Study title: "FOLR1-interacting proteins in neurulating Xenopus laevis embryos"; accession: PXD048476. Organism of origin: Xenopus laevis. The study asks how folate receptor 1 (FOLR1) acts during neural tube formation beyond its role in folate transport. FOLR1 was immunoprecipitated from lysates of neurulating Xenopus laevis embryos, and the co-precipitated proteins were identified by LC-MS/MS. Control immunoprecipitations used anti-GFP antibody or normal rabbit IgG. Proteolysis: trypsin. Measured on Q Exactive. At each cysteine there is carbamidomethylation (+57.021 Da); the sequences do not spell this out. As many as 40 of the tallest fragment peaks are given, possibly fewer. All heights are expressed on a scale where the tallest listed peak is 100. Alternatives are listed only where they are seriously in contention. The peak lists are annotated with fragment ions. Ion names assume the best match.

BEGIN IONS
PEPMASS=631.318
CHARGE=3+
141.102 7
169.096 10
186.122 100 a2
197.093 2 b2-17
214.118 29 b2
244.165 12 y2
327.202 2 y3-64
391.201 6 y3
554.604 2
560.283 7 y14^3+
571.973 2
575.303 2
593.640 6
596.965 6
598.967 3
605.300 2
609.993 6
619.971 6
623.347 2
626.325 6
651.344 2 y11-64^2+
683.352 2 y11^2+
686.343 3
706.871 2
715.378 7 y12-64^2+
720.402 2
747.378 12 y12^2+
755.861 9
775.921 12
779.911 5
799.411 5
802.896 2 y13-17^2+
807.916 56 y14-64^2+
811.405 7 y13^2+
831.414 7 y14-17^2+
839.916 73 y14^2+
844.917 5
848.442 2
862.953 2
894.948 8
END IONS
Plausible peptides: {"NVGQQDSEKRM(+15.99)LVM(+15.99)PK": "90%"}
PTMs: oxidation on M11 and oxidation on M14
Molecular formula: C77H134N24O27S2
Monoisotopic mass: 1890.9292 Da
Matched intensity: 74%
Cleavages seen: 6 of 15
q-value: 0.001
Precursor neutral mass: 1890.932 Da
Order taken from the database: N1-V2, D6-V13, P15-K16